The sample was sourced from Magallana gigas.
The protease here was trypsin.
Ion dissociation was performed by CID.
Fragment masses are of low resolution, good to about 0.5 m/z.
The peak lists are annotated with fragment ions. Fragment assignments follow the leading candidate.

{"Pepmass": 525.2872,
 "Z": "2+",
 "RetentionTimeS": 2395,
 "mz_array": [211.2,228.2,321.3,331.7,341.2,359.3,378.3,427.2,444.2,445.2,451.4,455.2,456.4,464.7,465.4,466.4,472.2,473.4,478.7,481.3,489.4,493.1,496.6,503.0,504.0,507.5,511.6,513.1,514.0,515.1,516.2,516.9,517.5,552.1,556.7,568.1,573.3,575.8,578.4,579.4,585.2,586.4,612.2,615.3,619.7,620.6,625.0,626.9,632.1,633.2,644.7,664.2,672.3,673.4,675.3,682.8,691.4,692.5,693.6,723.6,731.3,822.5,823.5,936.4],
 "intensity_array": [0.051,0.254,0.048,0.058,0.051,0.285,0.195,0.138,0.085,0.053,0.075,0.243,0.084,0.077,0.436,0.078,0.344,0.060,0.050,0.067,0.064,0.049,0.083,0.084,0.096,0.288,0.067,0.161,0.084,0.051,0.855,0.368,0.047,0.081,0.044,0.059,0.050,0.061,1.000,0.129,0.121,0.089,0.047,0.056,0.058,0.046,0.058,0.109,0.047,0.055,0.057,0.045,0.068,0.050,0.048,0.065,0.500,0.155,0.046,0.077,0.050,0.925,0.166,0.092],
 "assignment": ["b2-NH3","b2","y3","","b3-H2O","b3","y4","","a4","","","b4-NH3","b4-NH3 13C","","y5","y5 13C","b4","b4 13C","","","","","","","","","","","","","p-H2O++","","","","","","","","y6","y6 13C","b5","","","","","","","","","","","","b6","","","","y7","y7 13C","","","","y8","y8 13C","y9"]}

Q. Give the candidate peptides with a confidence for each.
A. INMILSGSSK (99%)

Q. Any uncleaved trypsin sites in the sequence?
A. No.